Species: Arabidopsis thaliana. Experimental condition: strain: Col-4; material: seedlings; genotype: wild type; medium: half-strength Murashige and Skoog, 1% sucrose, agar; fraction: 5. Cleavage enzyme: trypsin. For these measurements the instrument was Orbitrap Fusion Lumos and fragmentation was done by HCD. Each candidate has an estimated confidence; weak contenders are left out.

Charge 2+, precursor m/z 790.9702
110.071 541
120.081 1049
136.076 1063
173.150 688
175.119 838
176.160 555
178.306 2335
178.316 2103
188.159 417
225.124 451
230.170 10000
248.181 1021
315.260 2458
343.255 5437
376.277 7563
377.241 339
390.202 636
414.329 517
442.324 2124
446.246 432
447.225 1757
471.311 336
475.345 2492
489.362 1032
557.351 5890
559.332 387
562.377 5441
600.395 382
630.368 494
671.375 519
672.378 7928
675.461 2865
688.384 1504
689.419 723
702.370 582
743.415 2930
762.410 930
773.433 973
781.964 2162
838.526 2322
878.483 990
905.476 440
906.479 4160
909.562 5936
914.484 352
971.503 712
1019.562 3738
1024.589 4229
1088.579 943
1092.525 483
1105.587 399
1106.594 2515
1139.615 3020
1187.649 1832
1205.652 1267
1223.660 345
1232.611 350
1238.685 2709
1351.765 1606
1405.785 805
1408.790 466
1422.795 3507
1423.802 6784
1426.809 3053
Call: [TMT6plex]-LVDDAYLSVK[TMT6plex], 0.99
Modifications: a TMT 6/10/11-plex tag on the N-terminus and a TMT 6/10/11-plex tag on K10; Share of listed intensity explained: 69%; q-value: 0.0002; Neutral mass: 1579.926 Da; Order taken from the database: none
Peak assignments:
m/z 136.076: imm. Y
m/z 230.170: cleaved tag
m/z 315.260: a1+
m/z 343.255: b1+
m/z 376.277: y1+
m/z 414.329: a2+
m/z 442.324: b2+
m/z 475.345: y2+
m/z 557.351: b3+
m/z 562.377: y3+
m/z 672.378: b4+
m/z 675.461: y4+
m/z 743.415: b5+
m/z 781.964: precursor-H2O++
m/z 838.526: y5+
m/z 878.483: a6+
m/z 906.479: b6+
m/z 909.562: y6+
m/z 1019.562: b7+
m/z 1024.589: y7+
m/z 1088.579: b8-H2O+
m/z 1106.594: b8+
m/z 1139.615: y8+
m/z 1187.649: b9-H2O+
m/z 1238.685: y9+